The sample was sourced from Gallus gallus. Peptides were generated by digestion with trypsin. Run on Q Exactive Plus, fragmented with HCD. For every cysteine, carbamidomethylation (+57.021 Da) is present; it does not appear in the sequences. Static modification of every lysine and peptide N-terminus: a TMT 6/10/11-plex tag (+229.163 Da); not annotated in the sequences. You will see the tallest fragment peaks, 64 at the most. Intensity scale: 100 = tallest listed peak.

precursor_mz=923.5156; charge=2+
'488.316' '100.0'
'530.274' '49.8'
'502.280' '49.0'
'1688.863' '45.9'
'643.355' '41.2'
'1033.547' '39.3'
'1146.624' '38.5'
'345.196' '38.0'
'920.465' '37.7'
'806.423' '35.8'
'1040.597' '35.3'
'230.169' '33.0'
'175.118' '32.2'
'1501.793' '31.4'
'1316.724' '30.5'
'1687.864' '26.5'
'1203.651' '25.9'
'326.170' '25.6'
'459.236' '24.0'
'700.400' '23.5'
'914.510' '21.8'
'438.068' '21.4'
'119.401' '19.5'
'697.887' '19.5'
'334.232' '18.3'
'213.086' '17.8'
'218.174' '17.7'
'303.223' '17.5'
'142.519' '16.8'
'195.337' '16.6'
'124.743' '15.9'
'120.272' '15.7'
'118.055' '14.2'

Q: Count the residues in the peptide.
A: 14 residues in total.

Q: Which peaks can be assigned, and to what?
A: {"y1": 175.118, "y4": 488.316, "y6": 700.400, "y9": 1040.597, "y10": 1203.651, "y11": 1316.724, "b1": 345.196, "b2": 459.236, "b3": 530.274, "b4": 643.355, "b5": 806.423, "b6": 920.465, "b7": 1033.547, "b8": 1146.624, "a3": 502.280, "p-H2O^2": 914.510, "PD internal": 213.086, "LPD internal": 326.170, "tag ion": 230.169}

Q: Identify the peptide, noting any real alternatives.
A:
* DNAIYNLLPDIISR (high)

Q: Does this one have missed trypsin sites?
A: Zero missed sites.